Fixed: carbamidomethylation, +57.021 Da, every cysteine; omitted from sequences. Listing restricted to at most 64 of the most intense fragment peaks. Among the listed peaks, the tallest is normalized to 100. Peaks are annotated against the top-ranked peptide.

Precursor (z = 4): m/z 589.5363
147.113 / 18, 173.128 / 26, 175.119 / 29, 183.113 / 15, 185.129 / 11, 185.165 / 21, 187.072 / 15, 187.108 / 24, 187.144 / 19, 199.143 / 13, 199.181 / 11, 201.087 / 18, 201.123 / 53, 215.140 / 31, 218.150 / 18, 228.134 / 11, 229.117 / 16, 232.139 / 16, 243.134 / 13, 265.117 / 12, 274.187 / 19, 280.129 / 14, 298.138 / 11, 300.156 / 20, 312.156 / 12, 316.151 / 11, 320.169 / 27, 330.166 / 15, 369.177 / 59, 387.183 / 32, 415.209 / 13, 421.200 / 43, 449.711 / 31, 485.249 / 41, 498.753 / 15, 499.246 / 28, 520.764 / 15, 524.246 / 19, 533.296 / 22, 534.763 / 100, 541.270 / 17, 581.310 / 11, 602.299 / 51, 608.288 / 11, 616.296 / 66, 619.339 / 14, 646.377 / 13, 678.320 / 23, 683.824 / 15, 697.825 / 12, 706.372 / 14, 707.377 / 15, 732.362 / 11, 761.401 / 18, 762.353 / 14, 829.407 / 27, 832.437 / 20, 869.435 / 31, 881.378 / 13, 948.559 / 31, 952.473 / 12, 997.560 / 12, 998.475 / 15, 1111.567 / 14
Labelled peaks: 147.113 y1+; 201.123 y2-NH3+; 218.150 y2+; 228.134 int. GVA; 298.138 int. TDV-H2O; 300.156 int. ADI; 312.156 int. DIT-H2O; 316.151 int. TDV; 320.169 b5++; 330.166 int. DIT; 421.200 b7++; 449.711 b8++; 499.246 b9++; 533.296 y5+; 534.763 b10++; 608.288 b16+++; 616.296 b11++; 646.377 y6+; 697.825 b12++; 761.401 y7+; 762.353 b13++; 832.437 y8+; 881.378 b8-NH3+
ID: NRRPDSDGVAYYEADITDVAK
Certainty: 99%
Next best: none found
Chemical formula: C100H155N29O37; Calculated mass: 2354.1139 Da; Precursor mass error: +0.9 ppm; Cleavages seen: 13 of 20; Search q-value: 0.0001; Taxon: Madurella mycetomatis; Neutral mass: 2354.116 Da; Residues whose order the peaks leave open: N1-D5, S6-D7, T17-V19

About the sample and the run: In terms of species, the sample is from Madurella mycetomatis. The sample: strain: MM55; material: mycelia; treatment: iron limitation; time: 7 days; medium: iron-deplete yeast nitrogen base with glucose and glutamine, pH 6.5; extract: SDS lysate, FASP tryptic digest. Proteolysis: trypsin. Which instrument and fragmentation? Q Exactive and HCD.